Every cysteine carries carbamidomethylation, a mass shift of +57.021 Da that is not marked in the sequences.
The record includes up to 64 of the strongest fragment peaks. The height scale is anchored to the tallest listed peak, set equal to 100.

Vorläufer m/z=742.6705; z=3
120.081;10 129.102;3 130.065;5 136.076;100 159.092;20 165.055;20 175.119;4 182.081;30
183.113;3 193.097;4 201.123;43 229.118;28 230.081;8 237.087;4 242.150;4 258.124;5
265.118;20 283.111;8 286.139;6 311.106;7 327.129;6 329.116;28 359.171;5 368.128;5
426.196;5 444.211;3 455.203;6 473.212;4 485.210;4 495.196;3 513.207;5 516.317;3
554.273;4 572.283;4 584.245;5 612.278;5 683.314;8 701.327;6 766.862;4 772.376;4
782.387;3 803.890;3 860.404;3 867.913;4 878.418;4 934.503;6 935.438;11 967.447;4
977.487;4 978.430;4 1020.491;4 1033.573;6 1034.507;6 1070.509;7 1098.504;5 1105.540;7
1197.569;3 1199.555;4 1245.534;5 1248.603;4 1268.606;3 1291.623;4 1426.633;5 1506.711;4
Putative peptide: VEGGTWAVYERPNFAGYM(+15.99)Y
P(correct): 0.99
Runners-up: none close
Modifications: oxidation on M18
Calculated mass: 2224.9888 Da
Precursor error: +0.4 ppm
Share of listed intensity explained: 66%
Backbone bonds with an ion: 10 of 18
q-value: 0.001
Protein match: Gamma-crystallin S (CRYGS, P06504)
Location: 42-60
Taxon: Bos taurus
Precursor neutral mass: 2224.990 Da
Specificity: one end was not made by the enzyme
Peaks accounted for: imm F at 120.081; imm Y at 136.076; imm W at 159.092; y1 at 182.081; a2 at 201.123; b2 at 229.118; internal-WA at 258.124; y2-64 at 265.118; b3 at 286.139; y2-18 at 311.106; y2 at 329.116; internal-TWA at 359.171; internal-GYM(+15.99) at 368.128; b5-18 at 426.196; b5 at 444.211; b6-18 at 612.278; b7-18 at 683.314; b7 at 701.327; b8-18 at 782.387; b14^2 at 803.890; b16^2 at 867.913; y9-64 at 1070.509; y10-64 at 1199.555; y10-18 at 1245.534; b11 at 1248.603; y11 at 1426.633

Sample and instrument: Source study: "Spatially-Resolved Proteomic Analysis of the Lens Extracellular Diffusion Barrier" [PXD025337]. This one is from Bos taurus. Conditions of this sample: material: lens cortex (laser capture microdissected). Enzyme used for proteolysis: trypsin. Acquisition: HCD on Q Exactive Plus.